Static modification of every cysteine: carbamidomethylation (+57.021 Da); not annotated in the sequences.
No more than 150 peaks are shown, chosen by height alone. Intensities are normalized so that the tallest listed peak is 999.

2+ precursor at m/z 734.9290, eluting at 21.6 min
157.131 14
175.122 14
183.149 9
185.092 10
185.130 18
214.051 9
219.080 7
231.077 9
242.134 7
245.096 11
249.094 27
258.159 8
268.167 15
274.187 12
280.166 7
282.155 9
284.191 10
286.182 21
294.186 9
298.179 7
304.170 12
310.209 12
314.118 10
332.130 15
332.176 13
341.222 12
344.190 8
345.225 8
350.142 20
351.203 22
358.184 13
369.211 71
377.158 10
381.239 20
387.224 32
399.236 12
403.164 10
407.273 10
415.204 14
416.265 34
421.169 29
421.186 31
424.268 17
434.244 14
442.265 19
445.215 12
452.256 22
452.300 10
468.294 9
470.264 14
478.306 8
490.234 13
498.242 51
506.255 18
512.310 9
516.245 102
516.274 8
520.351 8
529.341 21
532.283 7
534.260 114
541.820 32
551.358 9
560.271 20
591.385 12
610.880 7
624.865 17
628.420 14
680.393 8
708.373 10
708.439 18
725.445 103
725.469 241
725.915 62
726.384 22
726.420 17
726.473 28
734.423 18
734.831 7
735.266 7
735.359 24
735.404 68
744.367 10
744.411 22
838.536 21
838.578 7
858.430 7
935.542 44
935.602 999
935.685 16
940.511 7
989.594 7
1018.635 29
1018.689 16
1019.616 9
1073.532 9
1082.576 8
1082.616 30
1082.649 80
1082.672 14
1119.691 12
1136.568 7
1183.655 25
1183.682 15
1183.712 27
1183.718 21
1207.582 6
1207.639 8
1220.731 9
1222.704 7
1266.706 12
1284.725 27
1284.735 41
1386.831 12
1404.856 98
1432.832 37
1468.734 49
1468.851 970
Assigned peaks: 175.122 y1 +R, 274.187 y2 +V, 345.225 y3 +A, 416.265 y4 +A, 529.341 y5 +I, 628.420 y6 +V, 725.469 y7 +P, 838.536 y8 +I, 935.602 y9 +P, 468.294 y9²⁺, 1082.649 y10 +M(+15.99), 541.820 y10²⁺, 1183.682 y11 +T, 1284.735 y12 +T, 185.130 b2 +AL, 286.182 b3 +T, 387.224 b4 +T, 534.260 b5 +M(+15.99), 744.411 b7 +PI, 940.511 b9 +PV, 399.236 y4-NH3, 512.310 y5-NH3, 708.439 y7-NH3, 1018.635 y10-CH4SO, 1119.691 y11-CH4SO, 1220.731 y12-CH4SO, 1266.706 y12-H2O, 268.167 b3-H2O, 369.211 b4-H2O, 470.264 b5-CH4SO, 516.245 b5-H2O, 680.393 b7-CH4SO, 726.384 b7-H2O, 989.594 b10-CH4SO, 157.131 a2, 725.915 precursor-H2O²⁺, 1468.851 precursor, 231.077 TM(+15.99)-H2O internal, 245.096 M(+15.99)P internal, 249.094 TM(+15.99) internal, 310.209 IPV internal, 332.130 TTM(+15.99)-H2O internal, 350.142 TTM(+15.99) internal, 358.184 M(+15.99)PI internal, 520.351 PIPVI internal, 551.358 PVIAAV internal, 591.385 PIPVIA internal, 726.420 precursor-H2O²⁺ 13C
Rank 1: ALTTM(+15.99)PIPVIAAVR
Conf.: firm, 99%
Next best: nothing close
Bonds covered: 12 of 13; Precursor neutral mass: 1467.843 Da

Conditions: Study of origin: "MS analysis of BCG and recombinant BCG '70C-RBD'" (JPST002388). The study checks expression of a recombinant fusion protein (MPB70 C-terminal region with the SARS-CoV-2 spike receptor-binding domain) in Mycobacterium bovis BCG. Culture filtrate and cell lysate of parental BCG and recombinant BCG 70C-RBD were separated by SDS-PAGE, and bands near 40 and 60 kDa were analysed by LC-MS/MS. Conditions of this sample: organism: Mycobacterium bovis BCG; medium: Sauton medium; extract: SDS-PAGE gel band, in-gel trypsin digest. Protein cleavage by trypsin. Recorded on TripleTOF 5600.